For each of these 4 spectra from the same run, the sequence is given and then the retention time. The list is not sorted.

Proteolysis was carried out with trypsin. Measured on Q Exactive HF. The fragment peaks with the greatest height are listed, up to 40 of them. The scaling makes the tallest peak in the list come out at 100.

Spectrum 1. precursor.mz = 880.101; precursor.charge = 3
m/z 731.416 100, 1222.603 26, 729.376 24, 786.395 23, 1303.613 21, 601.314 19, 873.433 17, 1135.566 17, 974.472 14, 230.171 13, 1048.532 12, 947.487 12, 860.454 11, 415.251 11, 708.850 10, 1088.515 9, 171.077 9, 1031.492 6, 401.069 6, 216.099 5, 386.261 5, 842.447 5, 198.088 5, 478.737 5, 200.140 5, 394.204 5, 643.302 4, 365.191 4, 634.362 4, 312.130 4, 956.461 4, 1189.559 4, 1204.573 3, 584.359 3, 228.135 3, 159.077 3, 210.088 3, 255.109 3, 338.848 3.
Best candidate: (+229.16)-GQGEQGSTGGTNISSTSEPK(+229.16)EE (secure)
Labelled peaks: 159.077 internal-TG, 198.088 internal-TN-H2O, 200.140 internal-NI-CO, 216.099 internal-TN, 228.135 internal-NI, 230.171 whole tag, 415.251 b2, 584.359 internal-EPK(+229.16), 601.314 b4, 634.362 y3, 729.376 b5, 731.416 y4, 786.395 b6, 842.447 y5-H2O, 860.454 y5, 873.433 b7, 947.487 y6, 956.461 b8-H2O, 974.472 b8, 1031.492 b9, 1048.532 y7, 1088.515 b10, 1135.566 y8, 1189.559 b11, 1204.573 y9-H2O, 1222.603 y9, 1303.613 b12
Eluted at 70.4 min

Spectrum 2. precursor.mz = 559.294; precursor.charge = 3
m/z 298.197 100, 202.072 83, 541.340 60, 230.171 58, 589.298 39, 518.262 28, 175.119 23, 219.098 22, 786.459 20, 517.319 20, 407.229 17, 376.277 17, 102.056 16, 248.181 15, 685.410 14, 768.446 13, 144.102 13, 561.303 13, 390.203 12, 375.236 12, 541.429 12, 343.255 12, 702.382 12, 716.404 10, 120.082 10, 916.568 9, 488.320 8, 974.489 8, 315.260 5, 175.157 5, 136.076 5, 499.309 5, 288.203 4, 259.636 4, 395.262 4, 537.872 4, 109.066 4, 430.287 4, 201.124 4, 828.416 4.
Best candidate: (+229.16)-C(+57.02)QALEENNLSLR (secure)
Labelled peaks: 102.056 Imm-E, 175.119 y1, 230.171 whole tag, 288.203 y2, 375.236 y3, 390.203 b1, 488.320 y4, 518.262 b2, 561.303 a3, 589.298 b3, 702.382 b4, 716.404 y6, 828.416 y7-NH3, 974.489 y8
Eluted at 111.1 min

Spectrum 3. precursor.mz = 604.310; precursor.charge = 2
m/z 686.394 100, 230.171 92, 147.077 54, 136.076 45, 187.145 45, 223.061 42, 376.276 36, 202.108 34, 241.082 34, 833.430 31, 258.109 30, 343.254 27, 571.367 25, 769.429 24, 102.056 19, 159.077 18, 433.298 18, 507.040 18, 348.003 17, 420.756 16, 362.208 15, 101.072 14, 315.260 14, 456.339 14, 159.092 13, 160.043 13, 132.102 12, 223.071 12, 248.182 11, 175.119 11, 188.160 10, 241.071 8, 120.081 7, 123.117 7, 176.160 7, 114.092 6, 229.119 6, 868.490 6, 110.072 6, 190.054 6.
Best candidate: (+229.16)-IIDDM(+15.99)VEQ (secure)
Labelled peaks: 101.072 Imm-Q, 102.056 Imm-E, 147.077 y1, 230.171 whole tag, 258.109 y2-H2O, 315.260 a1, 343.254 b1, 456.339 b2, 571.367 b3, 686.394 b4, 769.429 b5-CH4SO, 833.430 b5
Eluted at 116.3 min

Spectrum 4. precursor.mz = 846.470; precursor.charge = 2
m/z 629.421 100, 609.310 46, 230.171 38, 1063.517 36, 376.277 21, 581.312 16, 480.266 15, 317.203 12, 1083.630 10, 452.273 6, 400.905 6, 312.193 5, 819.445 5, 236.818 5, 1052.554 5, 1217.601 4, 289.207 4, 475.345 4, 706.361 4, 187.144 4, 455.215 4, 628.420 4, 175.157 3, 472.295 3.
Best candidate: (+229.16)-SYEPLEDPGVK(+229.16) (secure)
Labelled peaks: 230.171 whole tag, 289.207 a1, 317.203 b1, 376.277 y1, 452.273 a2, 455.215 internal-PLED, 475.345 y2, 480.266 b2, 581.312 a3, 609.310 b3, 629.421 y4, 706.361 b4, 819.445 b5, 1063.517 b7, 1083.630 y8, 1217.601 b9
Eluted at 123.7 min